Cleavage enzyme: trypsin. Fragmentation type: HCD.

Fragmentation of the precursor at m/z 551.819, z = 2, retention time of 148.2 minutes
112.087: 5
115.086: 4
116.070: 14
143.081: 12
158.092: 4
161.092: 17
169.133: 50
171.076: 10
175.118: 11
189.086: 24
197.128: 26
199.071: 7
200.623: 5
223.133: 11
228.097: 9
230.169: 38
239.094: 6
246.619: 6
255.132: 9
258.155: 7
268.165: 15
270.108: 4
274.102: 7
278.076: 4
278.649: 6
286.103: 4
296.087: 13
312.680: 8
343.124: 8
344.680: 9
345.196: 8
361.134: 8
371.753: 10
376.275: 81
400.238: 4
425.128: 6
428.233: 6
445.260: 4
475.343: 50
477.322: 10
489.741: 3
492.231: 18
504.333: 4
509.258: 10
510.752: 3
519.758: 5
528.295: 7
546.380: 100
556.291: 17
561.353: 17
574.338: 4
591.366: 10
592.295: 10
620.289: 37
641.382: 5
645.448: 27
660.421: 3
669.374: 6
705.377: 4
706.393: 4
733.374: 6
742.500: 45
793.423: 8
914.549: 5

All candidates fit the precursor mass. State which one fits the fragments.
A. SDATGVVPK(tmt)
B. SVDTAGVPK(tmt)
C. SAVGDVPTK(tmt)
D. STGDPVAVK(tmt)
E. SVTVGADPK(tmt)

Candidate D, STGDPVAVK(tmt).

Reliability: 99%
Peak annotations:
161.092,a2
169.133,int. PV-CO
171.076,b2-H2O
189.086,b2
197.128,int. PV
228.097,b3-H2O
230.169,cleaved tag
268.165,int. PVA
270.108,int. GDP
274.102,int. TGD
343.124,b4-H2O
361.134,b4
371.753,y5(2+)
376.275,y1
475.343,y2
546.380,y3
645.448,y4
742.500,y5
914.549,y7